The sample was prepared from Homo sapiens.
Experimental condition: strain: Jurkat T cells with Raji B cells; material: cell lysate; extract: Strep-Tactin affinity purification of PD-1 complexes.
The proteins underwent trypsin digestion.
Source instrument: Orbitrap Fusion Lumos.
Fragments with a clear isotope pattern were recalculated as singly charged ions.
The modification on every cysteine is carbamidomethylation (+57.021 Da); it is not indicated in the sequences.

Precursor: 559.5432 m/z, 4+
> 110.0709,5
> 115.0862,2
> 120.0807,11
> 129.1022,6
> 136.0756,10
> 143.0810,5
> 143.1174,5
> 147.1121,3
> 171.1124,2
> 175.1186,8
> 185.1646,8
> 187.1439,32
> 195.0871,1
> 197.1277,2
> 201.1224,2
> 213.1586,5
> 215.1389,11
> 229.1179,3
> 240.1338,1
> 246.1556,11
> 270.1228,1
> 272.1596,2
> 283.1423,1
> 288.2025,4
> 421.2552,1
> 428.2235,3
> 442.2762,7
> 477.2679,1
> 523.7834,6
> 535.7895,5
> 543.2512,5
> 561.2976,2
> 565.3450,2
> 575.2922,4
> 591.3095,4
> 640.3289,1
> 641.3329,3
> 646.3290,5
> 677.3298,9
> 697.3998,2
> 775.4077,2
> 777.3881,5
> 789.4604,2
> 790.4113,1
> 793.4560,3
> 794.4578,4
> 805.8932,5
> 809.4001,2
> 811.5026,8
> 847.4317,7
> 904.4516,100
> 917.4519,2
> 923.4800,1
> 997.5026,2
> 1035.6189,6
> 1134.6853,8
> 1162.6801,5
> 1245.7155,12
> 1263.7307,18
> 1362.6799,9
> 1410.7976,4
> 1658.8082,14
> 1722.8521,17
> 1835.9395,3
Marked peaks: 147.1121 (y1 +K) | 428.2235 (y4 +GHS) | 575.2922 (y5 +F) | 646.3290 (y6 +A) | 917.4519 (y9 +GDV) | 1722.8521 (y16) | 1835.9395 (y17 +L) | 997.5026 (y19(2+) +SA) | 143.0810 (b2 +AA) | 129.1022 (y1-H2O) | 115.0862 (a2) | 110.0709 (imm H) | 120.0807 (imm F)
Peptide: AAVSALLEQHGLQGDVAFGHSK
Match confidence: 90%
Elemental formula: C98H155N29O31
Theoretical neutral mass: 2234.1444 Da
Mass error: -0.3 ppm
Intensity explained: 15%
Protein match: Unconventional myosin-Ig (MYO1G, B0I1T2)
Position in protein: 669-690
Taxon: Homo sapiens
Precursor neutral mass: 2234.144 Da
Order not shown by the fragments: S4-A5, L7-Q13, G14-V16, G19-S21